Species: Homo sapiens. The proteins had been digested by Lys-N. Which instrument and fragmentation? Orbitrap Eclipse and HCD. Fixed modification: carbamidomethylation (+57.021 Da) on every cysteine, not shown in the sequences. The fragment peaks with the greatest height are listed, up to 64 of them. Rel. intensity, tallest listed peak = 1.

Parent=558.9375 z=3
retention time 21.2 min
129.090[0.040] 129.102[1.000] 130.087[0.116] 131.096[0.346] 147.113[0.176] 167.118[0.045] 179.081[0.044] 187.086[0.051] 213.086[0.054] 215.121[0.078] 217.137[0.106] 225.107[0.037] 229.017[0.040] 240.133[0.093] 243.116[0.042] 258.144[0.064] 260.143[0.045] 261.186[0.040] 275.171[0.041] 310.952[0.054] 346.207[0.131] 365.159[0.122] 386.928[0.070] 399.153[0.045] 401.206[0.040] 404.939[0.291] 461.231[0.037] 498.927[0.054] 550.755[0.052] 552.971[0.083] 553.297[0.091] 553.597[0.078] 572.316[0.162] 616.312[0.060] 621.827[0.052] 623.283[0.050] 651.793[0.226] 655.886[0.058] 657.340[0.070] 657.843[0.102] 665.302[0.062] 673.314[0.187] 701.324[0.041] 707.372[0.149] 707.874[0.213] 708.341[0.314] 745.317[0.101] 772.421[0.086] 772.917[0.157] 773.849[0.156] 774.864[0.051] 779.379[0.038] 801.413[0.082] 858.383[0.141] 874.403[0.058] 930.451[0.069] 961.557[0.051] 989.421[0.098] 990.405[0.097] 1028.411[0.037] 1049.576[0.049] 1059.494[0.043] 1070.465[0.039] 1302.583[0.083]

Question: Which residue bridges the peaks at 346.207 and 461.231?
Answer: The interval measures 115.024 and matches aspartate (D), residue mass 115.027.

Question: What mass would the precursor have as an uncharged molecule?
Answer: 1673.791 Da, calculated as (m/z − 1.00728) × 3.

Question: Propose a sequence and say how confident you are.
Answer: KMLGGEEEKDPDAQK [0.99]

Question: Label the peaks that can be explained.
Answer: 129.102 y1-H2O; 130.087 y1-NH3; 147.113 y1; 243.116 b2-NH3; 258.144 y2-NH3; 260.143 b2; 275.171 y2; 346.207 y3; 399.153 int DPDA; 401.206 y7(2+); 461.231 y4; 550.755 b10-NH3(2+); 616.312 b6; 623.283 y11(2+); 651.793 y12(2+); 665.302 b12(2+); 673.314 y6; 708.341 y13(2+); 773.849 y14(2+); 801.413 y7; 874.403 b8; 930.451 y8; 1059.494 y9; 1302.583 y12

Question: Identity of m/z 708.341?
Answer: The ion y13(2+) accounts for m/z 708.341: the last 13 residues (LGGEEEKDPDAQK), charge 2+.

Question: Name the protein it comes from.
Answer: Complexin-2 (CPLX2, Q6PUV4), residues 18 to 32.

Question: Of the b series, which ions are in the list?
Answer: b2, b6, b8 and b12.

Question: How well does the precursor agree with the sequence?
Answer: The expected m/z is 558.9383, making the error -1.4 ppm.